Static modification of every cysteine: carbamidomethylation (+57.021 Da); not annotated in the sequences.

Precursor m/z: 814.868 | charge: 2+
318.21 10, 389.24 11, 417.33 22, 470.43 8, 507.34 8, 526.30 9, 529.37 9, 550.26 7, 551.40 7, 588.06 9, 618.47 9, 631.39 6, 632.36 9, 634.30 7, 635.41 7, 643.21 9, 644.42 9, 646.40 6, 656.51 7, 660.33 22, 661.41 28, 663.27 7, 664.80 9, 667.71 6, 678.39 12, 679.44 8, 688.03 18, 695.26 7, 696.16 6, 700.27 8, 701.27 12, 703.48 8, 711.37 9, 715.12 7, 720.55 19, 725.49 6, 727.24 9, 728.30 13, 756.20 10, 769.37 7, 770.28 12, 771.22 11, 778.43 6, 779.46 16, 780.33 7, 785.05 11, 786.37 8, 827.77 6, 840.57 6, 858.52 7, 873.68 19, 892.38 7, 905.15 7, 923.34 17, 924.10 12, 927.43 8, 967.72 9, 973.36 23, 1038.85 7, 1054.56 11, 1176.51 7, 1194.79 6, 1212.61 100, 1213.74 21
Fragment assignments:
ion	m/z
y6	725.49
y7	840.57
y8	927.43
y11	1212.61
y12++	656.51
y13++	720.55
b2	318.21
b3	417.33
a3	389.24
y11 iso1	1213.74
What it could be:
1. [Acetyl]-M[Oxidation]QVPSTSDCVATFK (90%)
Molecular formula: C68H109N17O25S2 | Theoretical neutral mass: 1627.7222 Da | Share of listed intensity explained: 28% | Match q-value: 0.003 | Protein match: GTP-binding nuclear protein (C3747_137g57, A0A2V2WJU9) | Stretches of unproven order: P4-T6, C9-K14

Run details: Species of origin: Trypanosoma cruzi Dm28c. Enzyme used for proteolysis: trypsin. Source instrument: LTQ Orbitrap XL ETD. Fragment tolerance: 0.5 m/z.